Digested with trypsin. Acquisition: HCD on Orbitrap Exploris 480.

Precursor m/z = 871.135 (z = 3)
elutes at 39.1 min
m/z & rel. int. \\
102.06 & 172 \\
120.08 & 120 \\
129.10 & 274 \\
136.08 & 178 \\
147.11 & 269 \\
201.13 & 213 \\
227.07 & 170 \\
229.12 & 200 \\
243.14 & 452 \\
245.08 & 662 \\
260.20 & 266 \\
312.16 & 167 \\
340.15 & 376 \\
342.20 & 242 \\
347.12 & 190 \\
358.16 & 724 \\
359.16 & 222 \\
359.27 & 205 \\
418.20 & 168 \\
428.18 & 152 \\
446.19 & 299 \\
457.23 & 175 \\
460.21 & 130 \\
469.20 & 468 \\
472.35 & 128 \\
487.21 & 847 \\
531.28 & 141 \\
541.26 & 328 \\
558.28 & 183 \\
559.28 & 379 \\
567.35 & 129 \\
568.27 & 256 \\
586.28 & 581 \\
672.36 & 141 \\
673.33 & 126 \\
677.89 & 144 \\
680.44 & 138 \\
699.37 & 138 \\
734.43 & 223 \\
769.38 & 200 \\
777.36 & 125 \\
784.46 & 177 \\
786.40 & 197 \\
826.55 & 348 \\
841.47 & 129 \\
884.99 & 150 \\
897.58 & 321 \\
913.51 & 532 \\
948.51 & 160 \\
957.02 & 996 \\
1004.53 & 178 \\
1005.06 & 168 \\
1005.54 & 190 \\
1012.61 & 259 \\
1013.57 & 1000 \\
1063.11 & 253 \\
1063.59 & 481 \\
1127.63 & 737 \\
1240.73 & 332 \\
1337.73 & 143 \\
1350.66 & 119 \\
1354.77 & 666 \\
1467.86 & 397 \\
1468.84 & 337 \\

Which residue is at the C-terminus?
Lysine (K).

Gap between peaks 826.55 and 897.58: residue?
Difference 71.03, in line with alanine (A) (residue mass 71.04).

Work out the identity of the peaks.
147.11 → y1 +K
260.20 → y2 +L
359.27 → y3 +V
472.35 → y4 +I
826.55 → y7 +PKE
897.58 → y8 +A
1012.61 → y9 +D
1127.63 → y10 +D
1240.73 → y11 +L
1354.77 → y12 +N
677.89 → y12²⁺
1467.86 → y13 +I
734.43 → y13²⁺
841.47 → y15²⁺ +DV
884.99 → y16²⁺ +S
913.51 → y17²⁺ +G
957.02 → y18²⁺ +S
1013.57 → y19²⁺ +L
1063.11 → y20²⁺ +V
245.08 → b2 +ED
358.16 → b3 +L
487.21 → b4 +E
586.28 → b5 +V
699.37 → b6 +L
786.40 → b7 +S
129.10 → y1-H2O
1337.73 → y12-NH3
948.51 → y18-NH3²⁺
1005.06 → y19-NH3²⁺
227.07 → b2-H2O
340.15 → b3-H2O
469.20 → b4-H2O
568.27 → b5-H2O
102.06 → a1
558.28 → a5
201.13 → internal-LS
229.12 → internal-DL
243.14 → internal-LE
342.20 → internal-LEV
347.12 → internal-SGSD
359.16 → internal-GSDV
457.23 → internal-DLEV
567.35 → internal-PKEIV
680.44 → internal-PKEIVL

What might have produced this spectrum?
EDLEVLSGSDVINLDDAPKEIVLK
ID confidence: confident, 99%